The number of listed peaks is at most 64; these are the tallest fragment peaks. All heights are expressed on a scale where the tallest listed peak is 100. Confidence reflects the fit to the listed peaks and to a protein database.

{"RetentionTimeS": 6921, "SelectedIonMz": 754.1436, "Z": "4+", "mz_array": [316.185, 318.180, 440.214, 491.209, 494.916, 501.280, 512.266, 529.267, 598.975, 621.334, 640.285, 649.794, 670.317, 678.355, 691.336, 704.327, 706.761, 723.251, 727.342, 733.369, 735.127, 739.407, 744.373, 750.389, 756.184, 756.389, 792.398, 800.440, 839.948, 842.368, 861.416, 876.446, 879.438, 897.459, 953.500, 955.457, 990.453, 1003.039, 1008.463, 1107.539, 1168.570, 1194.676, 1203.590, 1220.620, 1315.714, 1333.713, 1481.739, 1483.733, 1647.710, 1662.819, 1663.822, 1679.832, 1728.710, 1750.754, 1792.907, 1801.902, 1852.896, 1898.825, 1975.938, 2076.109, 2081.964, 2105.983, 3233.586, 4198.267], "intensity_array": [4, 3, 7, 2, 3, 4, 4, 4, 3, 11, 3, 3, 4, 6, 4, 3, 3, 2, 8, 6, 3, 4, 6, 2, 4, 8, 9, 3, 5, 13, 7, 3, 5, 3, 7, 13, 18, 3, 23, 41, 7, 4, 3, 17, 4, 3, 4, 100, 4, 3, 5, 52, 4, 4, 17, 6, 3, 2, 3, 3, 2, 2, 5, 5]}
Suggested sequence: KLELDILPLQEANAELSEKSGM[Oxidation]LQAEK
ID confidence: about even, 50%
Close rivals: KLELDILPLQEANAELSKESGM[Oxidation]LQAEK (less likely, 10%)
The peaks leave doubt about the order of one residue pair.
Ions assigned, taking the likeliest candidate: {"792.398": "y7", "879.438": "y8 +S", "440.214": "y8^2+", "733.369": "y13^2+", "861.416": "y16^2+ +ANA", "739.407": "b13^2+"}

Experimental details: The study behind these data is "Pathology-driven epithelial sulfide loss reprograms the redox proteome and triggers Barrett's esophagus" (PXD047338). Sample from Homo sapiens. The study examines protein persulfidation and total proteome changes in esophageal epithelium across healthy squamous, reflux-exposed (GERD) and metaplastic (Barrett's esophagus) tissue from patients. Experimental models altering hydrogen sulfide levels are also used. Recorded for this sample: material: esophageal biopsy. Proteolysis was carried out with trypsin. Spectra were acquired on timsTOF Pro 2.